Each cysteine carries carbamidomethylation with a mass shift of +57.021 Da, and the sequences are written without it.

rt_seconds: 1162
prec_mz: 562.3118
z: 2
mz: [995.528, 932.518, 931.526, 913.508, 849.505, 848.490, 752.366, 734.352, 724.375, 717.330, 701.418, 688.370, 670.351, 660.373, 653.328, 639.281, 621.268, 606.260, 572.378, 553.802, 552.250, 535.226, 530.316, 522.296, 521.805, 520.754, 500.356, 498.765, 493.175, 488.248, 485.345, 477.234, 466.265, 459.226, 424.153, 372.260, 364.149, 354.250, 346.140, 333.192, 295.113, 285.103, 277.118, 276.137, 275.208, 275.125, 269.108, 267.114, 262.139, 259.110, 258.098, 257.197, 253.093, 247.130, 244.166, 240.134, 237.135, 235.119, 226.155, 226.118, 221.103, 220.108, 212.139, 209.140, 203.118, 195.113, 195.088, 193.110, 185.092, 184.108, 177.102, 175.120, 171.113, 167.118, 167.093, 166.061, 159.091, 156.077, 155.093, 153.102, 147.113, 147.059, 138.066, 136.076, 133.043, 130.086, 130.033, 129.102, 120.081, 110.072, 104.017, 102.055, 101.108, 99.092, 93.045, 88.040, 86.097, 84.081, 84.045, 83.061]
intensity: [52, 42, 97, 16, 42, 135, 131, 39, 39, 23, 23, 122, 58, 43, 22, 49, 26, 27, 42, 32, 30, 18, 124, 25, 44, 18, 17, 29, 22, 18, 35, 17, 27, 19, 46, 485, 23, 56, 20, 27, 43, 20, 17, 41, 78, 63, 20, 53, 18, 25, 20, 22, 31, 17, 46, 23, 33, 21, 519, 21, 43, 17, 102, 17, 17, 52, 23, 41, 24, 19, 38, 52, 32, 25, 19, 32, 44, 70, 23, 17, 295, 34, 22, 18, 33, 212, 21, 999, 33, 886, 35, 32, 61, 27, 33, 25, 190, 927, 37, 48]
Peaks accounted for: 129.102 -> y(1)-H2O | 84.081 -> imm. K-NH3 | 372.260 -> y(3) | 147.113 -> y(1) | 130.086 -> y(1)-NH3 | 86.097 -> imm. L/I | 848.490 -> y(7) | 752.366 -> b(6) | 530.316 -> parent-CH4SO(2+) | 688.370 -> b(6)-CH4SO | 212.139 -> b(2)-CH4SO | 931.526 -> y(8)-CH4SO | 275.208 -> y(2) | 101.108 -> a(1) | 354.250 -> y(3)-H2O | 995.528 -> y(8) | 639.281 -> b(5) | 424.153 -> M(ox)FE internal | 572.378 -> y(5) | 276.137 -> b(2) | 724.375 -> a(6) | 734.352 -> b(6)-H2O | 84.045 -> imm. E-H2O | 485.345 -> y(4) | 120.081 -> imm. F | 102.055 -> imm. E | 553.802 -> parent-NH3(2+) | 552.250 -> b(4) | 621.268 -> b(5)-H2O | 259.110 -> b(2)-NH3 | 701.418 -> y(6) | 364.149 -> FES internal | 257.197 -> y(2)-H2O | 346.140 -> FES-H2O internal | 488.248 -> b(4)-CH4SO | 535.226 -> b(4)-NH3 | 477.234 -> FESI internal
Likeliest peptide: KM(ox)FESIPKK (99%)
Chemical formula: C51H86N12O14S; Calculated mass: 1122.6107 Da; Mass error: -1.5 ppm; Bonds covered: 8 of 8; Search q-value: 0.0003; Order taken from the database: none

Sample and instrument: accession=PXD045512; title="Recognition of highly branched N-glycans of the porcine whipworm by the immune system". In terms of species, the sample is from Trichuris suis. The digesting enzyme was trypsin. Run on Q Exactive.